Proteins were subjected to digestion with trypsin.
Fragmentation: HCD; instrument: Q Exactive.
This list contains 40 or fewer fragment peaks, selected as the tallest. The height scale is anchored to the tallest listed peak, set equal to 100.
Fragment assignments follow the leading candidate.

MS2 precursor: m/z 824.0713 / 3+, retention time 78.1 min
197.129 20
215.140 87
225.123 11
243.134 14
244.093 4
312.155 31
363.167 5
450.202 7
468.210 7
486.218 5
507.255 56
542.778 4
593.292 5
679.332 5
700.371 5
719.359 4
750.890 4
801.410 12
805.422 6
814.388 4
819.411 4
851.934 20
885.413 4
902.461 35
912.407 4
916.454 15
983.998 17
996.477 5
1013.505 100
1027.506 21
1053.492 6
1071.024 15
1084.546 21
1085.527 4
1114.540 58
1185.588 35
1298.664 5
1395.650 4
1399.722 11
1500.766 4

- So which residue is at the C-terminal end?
  Lysine (K).

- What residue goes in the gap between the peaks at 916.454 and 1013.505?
  Taking the difference yields 97.051, in agreement with proline (P), residue mass 97.053.

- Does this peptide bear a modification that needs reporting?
  None to report.

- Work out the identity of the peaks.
  * 215.140 = a2
* 225.123 = b2-H2O
* 243.134 = b2
* 244.093 = int. NE
* 312.155 = b3-H2O
* 486.218 = b5-H2O
* 507.255 = y9++
* 542.778 = y10++
* 593.292 = y11++
* 700.371 = y13++
* 750.890 = y14++
* 801.410 = y15++
* 851.934 = y16++
* 902.461 = y17++
* 916.454 = y8
* 983.998 = y18++
* 996.477 = y9-NH3
* 1013.505 = y9
* 1027.506 = y19++
* 1071.024 = y20++
* 1084.546 = y10
* 1114.540 = y21++
* 1185.588 = y11
* 1298.664 = y12
* 1399.722 = y13
* 1500.766 = y14

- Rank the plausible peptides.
  EISSSYTTTTTITAPPSGNEREK
Confidence: high

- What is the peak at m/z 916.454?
  mz=916.454; ion=y8; description=the last 8 residues (PSGNEREK), charge 1+

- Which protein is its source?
  Acyl-CoA desaturase 1 (Scd1, P13516), residues 8 to 30.